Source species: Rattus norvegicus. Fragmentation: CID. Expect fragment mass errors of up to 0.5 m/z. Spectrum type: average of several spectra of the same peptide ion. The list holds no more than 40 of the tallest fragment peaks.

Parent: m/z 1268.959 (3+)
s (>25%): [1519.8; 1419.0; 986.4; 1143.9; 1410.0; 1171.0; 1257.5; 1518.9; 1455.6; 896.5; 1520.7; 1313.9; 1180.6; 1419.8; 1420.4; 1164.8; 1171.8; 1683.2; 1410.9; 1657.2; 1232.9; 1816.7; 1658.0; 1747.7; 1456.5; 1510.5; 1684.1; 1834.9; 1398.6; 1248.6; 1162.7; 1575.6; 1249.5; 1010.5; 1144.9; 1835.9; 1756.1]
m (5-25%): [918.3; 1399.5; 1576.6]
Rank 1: E[-18.0106]GKPVYISLPHFLHASPDVSEPIEGLNPNEDEHR (prob. 90%)
PTMs: cyclisation to pyroglutamate on E1
Formula: C170H254N46O54
Calculated mass: 3803.8544 Da
Explained intensity: 55%
Bond coverage: 12 of 33
Protein match: Platelet glycoprotein 4 (Cd36, Q07969)
Location: 335-368
Protein's organism: Rattus norvegicus
Order not fixed by the main ion series: E1-V5, S8-L9, P10-D18, V19-E21, P22-I23, G25-L26, P28-D31, H33-R34
Identified fragments:
1519.8 → y(13)
1419.0 → y(25)^2
986.4 → b(18)^2
1143.9 → b(21)^2
1518.9 → y(27)^2
1455.6 → b(27)^2
896.5 → y(7)
1520.7 → y(13) M+1
1180.6 → y(10)
1683.2 → b(31)^2
1657.2 → y(29)^2
1747.7 → b(32)^2
1834.9 → y(16)
1398.6 → b(26)^2
1248.6 → b(23)^2
1162.7 → y(21)-18^2 or y(10)-18
1575.6 → y(28)^2
1010.5 → y(8)
1835.9 → y(16) M+1
918.3 → y(16)^2